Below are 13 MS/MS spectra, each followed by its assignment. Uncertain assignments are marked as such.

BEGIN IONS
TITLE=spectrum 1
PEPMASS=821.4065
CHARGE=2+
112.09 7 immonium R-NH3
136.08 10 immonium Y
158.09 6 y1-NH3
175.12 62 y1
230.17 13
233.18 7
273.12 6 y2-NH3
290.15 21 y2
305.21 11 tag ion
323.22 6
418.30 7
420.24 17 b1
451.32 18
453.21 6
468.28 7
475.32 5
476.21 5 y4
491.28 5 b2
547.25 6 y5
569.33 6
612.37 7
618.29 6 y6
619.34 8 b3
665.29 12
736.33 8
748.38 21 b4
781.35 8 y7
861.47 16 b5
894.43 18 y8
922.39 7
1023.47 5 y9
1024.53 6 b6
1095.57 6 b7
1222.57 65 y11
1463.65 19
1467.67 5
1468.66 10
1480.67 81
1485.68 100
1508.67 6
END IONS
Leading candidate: [+304.2071]-DAQELYAAGEN[+0.9840]R
Est. probability: 0.99

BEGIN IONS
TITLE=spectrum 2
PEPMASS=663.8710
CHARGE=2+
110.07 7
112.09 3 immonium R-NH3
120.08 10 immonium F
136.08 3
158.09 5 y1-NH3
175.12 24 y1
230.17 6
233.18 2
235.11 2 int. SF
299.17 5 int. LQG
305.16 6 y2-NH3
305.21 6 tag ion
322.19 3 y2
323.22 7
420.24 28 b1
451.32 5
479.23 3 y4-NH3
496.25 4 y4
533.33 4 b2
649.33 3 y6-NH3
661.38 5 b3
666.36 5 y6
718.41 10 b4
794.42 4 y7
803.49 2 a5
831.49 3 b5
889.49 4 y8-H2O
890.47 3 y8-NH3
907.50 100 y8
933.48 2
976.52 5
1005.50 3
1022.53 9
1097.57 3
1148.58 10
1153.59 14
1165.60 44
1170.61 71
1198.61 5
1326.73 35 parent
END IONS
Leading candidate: [+304.2071]-N[+0.9840]LQGISSFR
Est. probability: 0.99

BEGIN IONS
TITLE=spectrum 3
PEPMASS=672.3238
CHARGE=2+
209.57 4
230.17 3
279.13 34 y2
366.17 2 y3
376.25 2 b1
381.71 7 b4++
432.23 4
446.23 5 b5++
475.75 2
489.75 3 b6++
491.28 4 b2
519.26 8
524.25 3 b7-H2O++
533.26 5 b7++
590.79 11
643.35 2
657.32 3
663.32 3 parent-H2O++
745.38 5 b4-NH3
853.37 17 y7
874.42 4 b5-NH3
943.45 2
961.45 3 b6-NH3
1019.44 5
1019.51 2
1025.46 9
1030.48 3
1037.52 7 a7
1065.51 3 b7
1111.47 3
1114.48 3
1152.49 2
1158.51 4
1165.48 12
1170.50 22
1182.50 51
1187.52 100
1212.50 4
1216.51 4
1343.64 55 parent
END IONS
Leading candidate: [+304.2071]-ADRDESSPY
Est. probability: 0.99

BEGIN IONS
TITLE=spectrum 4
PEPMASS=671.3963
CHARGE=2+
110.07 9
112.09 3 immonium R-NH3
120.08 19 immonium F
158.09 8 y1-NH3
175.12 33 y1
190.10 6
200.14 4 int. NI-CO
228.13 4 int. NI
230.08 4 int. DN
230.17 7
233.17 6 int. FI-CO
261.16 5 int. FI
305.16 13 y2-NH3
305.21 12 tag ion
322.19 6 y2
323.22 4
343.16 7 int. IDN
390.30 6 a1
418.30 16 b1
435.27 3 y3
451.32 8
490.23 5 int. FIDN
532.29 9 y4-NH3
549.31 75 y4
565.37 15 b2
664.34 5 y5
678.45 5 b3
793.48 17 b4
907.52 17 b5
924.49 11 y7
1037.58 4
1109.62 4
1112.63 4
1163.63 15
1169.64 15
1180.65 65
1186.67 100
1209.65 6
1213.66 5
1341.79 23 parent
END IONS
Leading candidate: [+304.2071]-LFIDNIFR
Est. probability: 0.99

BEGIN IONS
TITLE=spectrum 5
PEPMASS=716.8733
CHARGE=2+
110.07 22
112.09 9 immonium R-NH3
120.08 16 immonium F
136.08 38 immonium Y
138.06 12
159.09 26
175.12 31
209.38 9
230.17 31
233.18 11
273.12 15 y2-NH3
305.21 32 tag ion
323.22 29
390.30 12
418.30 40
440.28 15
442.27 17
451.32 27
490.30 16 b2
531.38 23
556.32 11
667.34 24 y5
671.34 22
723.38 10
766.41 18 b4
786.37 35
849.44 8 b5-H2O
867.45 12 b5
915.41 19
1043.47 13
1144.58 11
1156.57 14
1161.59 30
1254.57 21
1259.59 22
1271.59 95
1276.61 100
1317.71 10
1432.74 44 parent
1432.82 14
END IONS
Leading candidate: [+304.2071]-GQFETYLRD
Est. probability: 0.70

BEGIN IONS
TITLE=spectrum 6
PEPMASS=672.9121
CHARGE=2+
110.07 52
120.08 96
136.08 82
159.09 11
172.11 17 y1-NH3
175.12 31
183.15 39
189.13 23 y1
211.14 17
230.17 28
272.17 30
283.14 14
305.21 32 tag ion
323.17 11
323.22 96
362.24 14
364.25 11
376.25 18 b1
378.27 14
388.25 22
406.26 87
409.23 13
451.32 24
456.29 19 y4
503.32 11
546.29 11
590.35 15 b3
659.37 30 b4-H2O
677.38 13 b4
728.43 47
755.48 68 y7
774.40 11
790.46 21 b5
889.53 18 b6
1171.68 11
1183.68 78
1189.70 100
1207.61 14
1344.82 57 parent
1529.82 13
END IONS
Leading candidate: [+304.2071]-AVDSLVPIGR[+14.0157]
Est. probability: 0.90

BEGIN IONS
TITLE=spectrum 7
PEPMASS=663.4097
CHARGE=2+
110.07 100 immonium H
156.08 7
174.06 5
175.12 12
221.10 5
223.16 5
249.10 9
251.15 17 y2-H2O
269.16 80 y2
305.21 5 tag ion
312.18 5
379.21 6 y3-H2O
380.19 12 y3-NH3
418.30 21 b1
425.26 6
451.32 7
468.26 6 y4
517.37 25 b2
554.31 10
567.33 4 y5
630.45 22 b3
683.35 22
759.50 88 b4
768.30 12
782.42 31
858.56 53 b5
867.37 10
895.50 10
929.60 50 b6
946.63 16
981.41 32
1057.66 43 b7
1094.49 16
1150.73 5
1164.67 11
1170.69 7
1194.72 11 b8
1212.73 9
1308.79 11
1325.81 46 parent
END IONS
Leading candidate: [+304.2071]-LVLEVAQHL
Est. probability: 0.99

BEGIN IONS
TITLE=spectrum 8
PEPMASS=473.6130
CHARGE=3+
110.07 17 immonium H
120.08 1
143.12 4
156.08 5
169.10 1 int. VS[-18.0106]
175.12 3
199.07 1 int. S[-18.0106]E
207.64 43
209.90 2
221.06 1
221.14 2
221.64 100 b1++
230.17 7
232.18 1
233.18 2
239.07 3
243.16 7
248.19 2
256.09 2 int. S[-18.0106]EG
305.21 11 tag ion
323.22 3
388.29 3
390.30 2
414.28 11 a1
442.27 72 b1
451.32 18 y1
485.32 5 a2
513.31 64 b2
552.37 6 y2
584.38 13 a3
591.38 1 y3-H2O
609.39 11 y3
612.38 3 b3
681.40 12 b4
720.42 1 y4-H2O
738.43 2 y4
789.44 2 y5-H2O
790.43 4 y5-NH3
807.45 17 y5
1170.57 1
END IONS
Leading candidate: [+304.2071]-HAVS[-18.0106]EGTK[+304.2071]
Est. probability: 0.85

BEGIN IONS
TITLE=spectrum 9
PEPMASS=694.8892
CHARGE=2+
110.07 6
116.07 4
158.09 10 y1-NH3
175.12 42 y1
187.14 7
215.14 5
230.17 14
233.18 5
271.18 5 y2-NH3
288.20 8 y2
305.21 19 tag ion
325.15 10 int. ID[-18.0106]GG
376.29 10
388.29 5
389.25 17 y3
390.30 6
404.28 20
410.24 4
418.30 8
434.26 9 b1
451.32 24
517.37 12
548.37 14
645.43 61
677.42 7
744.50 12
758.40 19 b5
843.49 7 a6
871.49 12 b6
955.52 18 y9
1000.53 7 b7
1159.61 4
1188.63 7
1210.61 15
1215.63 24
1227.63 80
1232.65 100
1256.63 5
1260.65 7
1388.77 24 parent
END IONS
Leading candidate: [+304.2071]-EID[-18.0106]GGLETLR
Est. probability: 0.85

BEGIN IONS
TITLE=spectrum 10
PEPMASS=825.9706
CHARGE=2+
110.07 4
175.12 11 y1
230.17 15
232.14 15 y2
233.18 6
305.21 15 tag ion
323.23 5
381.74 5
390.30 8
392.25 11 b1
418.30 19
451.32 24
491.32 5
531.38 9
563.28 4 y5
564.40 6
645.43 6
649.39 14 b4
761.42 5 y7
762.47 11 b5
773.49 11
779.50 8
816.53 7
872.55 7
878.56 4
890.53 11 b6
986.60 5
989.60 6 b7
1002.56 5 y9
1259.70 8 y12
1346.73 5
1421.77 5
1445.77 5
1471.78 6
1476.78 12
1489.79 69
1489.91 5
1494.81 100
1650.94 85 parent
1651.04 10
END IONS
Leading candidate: [+304.2071]-SGSLIQVVTTEGR
Est. probability: 0.99

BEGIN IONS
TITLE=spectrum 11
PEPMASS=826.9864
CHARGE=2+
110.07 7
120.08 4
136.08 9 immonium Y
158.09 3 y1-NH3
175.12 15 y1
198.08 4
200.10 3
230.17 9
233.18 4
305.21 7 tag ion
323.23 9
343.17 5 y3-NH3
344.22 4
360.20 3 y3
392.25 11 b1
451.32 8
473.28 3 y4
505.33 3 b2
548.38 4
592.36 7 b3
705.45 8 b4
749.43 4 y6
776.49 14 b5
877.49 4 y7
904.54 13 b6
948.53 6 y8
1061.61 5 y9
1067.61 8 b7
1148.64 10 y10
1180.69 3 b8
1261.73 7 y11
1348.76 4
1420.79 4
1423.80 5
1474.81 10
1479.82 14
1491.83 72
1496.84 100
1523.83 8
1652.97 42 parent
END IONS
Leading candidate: [+304.2071]-SISLAQYLINAR
Est. probability: 0.99

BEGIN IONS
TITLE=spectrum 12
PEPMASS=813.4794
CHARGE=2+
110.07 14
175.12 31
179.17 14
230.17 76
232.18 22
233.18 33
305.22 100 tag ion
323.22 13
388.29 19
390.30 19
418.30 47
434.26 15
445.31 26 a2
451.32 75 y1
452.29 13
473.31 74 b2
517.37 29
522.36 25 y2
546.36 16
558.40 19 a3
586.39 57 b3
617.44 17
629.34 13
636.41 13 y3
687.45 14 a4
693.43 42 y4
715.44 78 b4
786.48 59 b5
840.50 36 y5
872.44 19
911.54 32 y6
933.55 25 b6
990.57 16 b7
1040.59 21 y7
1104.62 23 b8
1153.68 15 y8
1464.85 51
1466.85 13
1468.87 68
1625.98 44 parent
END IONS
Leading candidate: [+304.2071]-PALEAFGNAK[+304.2071]
Est. probability: 0.99

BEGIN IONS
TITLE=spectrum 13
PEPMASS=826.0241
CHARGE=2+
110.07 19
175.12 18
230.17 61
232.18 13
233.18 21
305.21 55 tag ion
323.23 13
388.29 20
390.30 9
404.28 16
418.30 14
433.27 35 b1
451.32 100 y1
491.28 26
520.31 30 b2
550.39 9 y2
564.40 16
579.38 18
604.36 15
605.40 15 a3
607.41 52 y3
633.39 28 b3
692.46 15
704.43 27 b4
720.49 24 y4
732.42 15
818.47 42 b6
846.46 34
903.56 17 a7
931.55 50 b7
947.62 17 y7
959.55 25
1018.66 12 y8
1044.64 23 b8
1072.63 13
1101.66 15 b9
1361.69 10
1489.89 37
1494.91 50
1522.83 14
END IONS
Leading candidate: [+304.2071]-QSLAGGIIGVK[+304.2071]
Est. probability: 0.99

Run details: The sample derives from Homo sapiens. Digestion enzyme: trypsin. Measured on Q Exactive HF-X. These are deconvoluted peaks, so an ion of higher charge, the precursor included, can appear at its 1+ m/z.